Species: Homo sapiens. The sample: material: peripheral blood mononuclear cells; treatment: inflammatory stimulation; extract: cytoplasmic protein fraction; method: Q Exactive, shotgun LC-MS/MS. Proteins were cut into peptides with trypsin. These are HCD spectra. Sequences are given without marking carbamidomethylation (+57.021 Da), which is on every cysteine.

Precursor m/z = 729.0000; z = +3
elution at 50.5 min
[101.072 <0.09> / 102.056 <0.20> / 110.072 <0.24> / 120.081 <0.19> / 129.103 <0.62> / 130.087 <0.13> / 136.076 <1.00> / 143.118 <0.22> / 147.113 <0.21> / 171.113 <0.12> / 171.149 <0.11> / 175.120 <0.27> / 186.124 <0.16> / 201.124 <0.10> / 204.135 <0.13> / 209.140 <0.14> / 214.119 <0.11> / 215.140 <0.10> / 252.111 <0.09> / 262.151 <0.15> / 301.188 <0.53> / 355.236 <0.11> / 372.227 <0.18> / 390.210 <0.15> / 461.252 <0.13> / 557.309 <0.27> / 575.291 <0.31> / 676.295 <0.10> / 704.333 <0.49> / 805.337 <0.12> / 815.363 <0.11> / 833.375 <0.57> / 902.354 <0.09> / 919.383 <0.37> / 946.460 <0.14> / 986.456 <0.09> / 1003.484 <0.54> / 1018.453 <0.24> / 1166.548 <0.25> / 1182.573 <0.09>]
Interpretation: KMATDEENVYGLEENAQSR isolated at M+1
Confidence: fairly confident, 90%
Mods: none
Protein: GTPase IMAP family member 1 (GIMAP1, Q8WWP7)
Residues: 5-23
Species: Homo sapiens
Measured neutral mass: 2183.978 Da (M+1 peak)
Interpreted peaks: 101.07 Imm-Q, 102.06 Imm-E, 136.08 Imm-Y, 143.12 internal-GL-CO, 171.11 internal-GL, 175.12 y1, 186.12 internal-NV-CO, 214.12 internal-NV, 262.15 y2, 390.21 y3, 461.25 y4, 575.29 y5, 676.30 b6, 704.33 y6, 805.34 b7, 815.36 y7-H2O, 833.38 y7, 902.35 b8-NH3, 919.38 b8, 946.46 y8, 986.46 y9-NH3, 1003.48 y9, 1018.45 b9, 1166.55 y10